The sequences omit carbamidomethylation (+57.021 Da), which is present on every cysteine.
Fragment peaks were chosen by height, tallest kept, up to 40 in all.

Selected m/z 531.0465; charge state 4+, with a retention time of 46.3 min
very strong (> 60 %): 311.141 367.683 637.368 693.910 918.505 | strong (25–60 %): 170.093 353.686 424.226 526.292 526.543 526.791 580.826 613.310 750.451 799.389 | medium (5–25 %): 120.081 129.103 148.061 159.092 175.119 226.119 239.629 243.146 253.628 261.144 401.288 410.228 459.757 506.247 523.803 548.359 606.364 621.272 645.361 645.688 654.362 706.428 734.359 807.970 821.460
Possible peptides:
#1 [Acetyl]-QQAHDLLINKPDGTFLLR (90%)
Theoretical neutral mass: 2120.1378 Da
Mass error: +9.0 ppm
Order not fixed by the main ion series: Q1-H4, G13-T14
Peak annotations:
- y1, 175.119
- y3, 401.288
- y4, 548.359
- y6, 706.428
- y7, 821.460
- y8, 918.505
- y8 2+, 459.757
- y9 2+, 523.803
- y10 2+, 580.826
- y11 2+, 637.368
- y12 2+, 693.910
- y13 2+, 750.451
- y14 2+, 807.970
- precursor-H2O 4+, 526.543
- precursor-NH3 4+, 526.791
- int(NK), 243.146
- imm F, 120.081

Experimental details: Organism of origin: Homo sapiens. Digest: trypsin. Fragmented using HCD.